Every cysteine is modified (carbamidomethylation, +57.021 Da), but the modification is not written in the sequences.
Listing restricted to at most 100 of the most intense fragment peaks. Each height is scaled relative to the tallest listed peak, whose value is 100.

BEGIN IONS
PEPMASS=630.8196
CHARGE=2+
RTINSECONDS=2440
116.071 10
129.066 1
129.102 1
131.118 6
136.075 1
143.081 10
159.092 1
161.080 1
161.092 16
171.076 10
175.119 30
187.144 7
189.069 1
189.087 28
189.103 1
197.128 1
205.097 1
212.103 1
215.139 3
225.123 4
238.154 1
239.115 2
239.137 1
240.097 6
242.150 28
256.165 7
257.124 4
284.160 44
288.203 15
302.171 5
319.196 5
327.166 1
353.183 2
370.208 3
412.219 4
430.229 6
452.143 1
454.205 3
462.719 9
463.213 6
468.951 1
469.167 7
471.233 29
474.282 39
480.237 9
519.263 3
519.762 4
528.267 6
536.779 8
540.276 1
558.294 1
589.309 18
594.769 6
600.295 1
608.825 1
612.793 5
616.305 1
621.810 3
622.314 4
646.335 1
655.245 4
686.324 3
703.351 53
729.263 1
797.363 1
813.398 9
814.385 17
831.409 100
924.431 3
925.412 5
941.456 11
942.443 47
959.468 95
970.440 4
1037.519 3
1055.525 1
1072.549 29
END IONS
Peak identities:
175.119: y1+
288.203: y2+
474.282: y3+
589.309: y4+
703.351: y5+
831.409: y6+
959.468: y7+
480.237: y7++
1072.549: y8+
536.779: y8++
189.087: b2+
302.171: b3+
430.229: b4+
686.324: y5-NH3+
813.398: y6-H2O+
814.385: y6-NH3+
941.456: y7-H2O+
942.443: y7-NH3+
471.233: y7-H2O++
1055.525: y8-NH3+
528.267: y8-NH3++
171.076: b2-H2O+
284.160: b3-H2O+
412.219: b4-H2O+
540.276: b5-H2O+
161.092: a2+
621.810: p-H2O++
187.144: internal TI-CO
197.128: internal TI-H2O
215.139: internal TI
242.150: internal IQ
257.124: internal QQ
370.208: internal IQQ
159.092: immonium W
622.314: p-H2O++ iso1
Top hit: STIQQNDWLR
Estimated probability: 99%
Other possibilities: none found
Modified residues: none; Elemental formula: C54H85N17O18; Monoisotopic mass: 1259.6258 Da; Precursor error: -1.0 ppm; Source protein: Transmembrane protein 267 (TMEM267, Q0VDI3); Residues: 40-49; Organism: Homo sapiens; Residues the ladder does not order: S1-T2

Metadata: Sample source (organism): Homo sapiens. Frag. method: HCD.